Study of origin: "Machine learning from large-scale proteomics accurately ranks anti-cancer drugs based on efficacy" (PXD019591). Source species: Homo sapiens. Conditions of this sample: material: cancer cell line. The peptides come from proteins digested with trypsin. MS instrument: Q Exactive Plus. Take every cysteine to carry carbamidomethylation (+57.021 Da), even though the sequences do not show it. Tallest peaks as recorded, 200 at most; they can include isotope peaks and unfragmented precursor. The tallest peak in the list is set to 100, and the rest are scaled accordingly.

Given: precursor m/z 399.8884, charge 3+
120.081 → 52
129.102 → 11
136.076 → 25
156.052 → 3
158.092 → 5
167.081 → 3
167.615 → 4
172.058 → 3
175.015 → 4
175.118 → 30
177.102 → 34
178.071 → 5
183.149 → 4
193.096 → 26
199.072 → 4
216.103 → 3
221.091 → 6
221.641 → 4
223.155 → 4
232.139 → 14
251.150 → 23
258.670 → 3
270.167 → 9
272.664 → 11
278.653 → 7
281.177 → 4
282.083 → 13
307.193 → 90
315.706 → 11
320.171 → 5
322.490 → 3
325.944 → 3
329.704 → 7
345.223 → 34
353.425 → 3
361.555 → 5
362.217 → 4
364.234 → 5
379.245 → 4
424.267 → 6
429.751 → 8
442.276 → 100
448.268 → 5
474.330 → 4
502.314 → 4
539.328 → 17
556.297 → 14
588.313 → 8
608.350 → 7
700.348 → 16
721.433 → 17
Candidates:
- KLHLS[+79.9663]PPLGR (0.99)
Chemical formula: C51H89N16O15P; Precursor mass error: +0.2 ppm; Share of listed intensity explained: 40%; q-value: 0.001; Protein match: Microtubule-associated serine/threonine-protein kinase 2 (MAST2, Q6P0Q8); Termini: one end was not made by the enzyme
Peak assignments: [(158.092, "y1-NH3"), (175.118, "y1"), (221.641, "y4++"), (232.139, "y2"), (270.167, "y5++"), (281.177, "b5-H3PO4++"), (329.704, "b6-H3PO4++"), (345.223, "y3"), (362.217, "b3-NH3"), (364.234, "internal LHL"), (379.245, "b3"), (424.267, "y4-H2O"), (429.751, "y8-H3PO4++"), (442.276, "y4"), (539.328, "y5"), (608.350, "y6-H3PO4"), (721.433, "y7-H3PO4")]